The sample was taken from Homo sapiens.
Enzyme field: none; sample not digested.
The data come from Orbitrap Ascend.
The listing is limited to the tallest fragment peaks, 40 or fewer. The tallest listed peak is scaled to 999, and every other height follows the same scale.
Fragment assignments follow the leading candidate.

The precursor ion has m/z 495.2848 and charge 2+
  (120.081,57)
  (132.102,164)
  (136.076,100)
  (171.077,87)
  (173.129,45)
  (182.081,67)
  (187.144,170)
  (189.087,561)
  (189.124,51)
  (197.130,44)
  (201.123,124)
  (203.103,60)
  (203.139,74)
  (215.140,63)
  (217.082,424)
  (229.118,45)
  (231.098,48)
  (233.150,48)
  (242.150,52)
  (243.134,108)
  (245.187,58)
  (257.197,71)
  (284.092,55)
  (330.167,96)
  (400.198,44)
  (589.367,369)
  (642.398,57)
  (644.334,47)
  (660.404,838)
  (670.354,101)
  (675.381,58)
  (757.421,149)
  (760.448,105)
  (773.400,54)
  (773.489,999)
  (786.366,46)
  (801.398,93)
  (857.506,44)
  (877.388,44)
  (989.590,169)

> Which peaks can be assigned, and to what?
132.102: y1
233.150: y2
589.367: y5
660.404: y6
773.489: y7
217.082: b2
330.167: b3
644.334: b6
757.421: b7
215.140: y2-H2O
642.398: y6-H2O
189.087: a2
243.134: EL internal

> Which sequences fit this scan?
SELASRLTL
Confidence in the match: confident